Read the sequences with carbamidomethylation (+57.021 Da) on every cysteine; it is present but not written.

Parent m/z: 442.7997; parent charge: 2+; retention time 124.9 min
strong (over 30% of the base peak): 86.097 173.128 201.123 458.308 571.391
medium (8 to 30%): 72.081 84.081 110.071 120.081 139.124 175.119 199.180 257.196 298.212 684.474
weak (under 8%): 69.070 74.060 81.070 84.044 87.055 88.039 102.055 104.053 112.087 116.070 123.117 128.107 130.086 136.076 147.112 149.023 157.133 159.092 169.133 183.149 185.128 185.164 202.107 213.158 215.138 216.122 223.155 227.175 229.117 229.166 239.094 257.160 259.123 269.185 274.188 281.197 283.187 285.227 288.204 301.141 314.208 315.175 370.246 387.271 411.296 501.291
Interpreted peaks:
  175.12 y1
  274.19 y2
  387.27 y3
  458.31 y4
  571.39 y5
  684.47 y6
  201.12 b2
  314.21 b3
  257.16 y2-NH3
  370.25 y3-NH3
  173.13 a2
  157.13 int(LA-CO)
  185.13 int(LA)
  185.16 int(LV-CO)
  199.18 int(LL-CO)
  213.16 int(LV)
  227.18 int(LL)
  298.21 int(LLA)
  411.30 int(LLLA)
  72.08 imm V
  86.10 imm L/I
  112.09 imm R-NH3
Possible identities: {"SLLLALVR": 0.99}
Modifications: none
Monoisotopic mass: 883.5855 Da
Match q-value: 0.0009
Protein: Annexin (G4VI62)
Protein positions: 321-328
Species: Schistosoma mansoni
Residues the ladder does not order: S1-L2

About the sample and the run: The analysed material came from Schistosoma mansoni. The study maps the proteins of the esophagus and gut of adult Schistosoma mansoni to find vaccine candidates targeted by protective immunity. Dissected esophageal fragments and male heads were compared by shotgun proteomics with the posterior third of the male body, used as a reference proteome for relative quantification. Conditions of this sample: material: male head; time: adult, 45 days after mouse infection; sex: male. The digesting enzyme was trypsin.